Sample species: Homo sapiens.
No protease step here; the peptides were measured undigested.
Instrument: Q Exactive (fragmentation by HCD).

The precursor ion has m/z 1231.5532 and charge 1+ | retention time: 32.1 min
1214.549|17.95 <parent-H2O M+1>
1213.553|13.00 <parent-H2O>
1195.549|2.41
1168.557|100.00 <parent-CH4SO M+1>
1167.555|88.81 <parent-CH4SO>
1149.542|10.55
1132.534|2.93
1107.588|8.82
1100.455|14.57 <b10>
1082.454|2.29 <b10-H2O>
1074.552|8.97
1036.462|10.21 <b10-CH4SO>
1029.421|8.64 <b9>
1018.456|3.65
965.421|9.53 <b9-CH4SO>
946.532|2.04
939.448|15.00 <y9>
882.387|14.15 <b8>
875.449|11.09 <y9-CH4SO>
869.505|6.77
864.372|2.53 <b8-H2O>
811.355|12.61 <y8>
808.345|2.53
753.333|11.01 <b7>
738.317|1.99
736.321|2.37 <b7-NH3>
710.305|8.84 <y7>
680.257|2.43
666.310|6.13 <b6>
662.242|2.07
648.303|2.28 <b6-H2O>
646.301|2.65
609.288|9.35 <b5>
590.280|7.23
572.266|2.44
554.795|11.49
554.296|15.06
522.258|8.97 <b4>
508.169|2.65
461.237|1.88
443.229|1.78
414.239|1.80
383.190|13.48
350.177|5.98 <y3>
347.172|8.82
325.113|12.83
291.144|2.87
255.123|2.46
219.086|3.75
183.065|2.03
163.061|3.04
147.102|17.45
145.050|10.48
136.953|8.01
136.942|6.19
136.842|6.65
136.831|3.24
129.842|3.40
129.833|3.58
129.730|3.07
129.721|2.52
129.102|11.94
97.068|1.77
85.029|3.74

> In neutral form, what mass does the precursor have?
By the relation M = (m/z − 1.00728) × 1, M is 1230.546 Da.

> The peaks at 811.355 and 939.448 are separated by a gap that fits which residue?
Here the gap is 128.093, a match for lysine (K) with its residue mass of 128.095.

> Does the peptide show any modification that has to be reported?
Yes. Modification entry: oxidation on M9.

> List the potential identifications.
1. YEKTSGSEM[Oxidation]AL [0.99]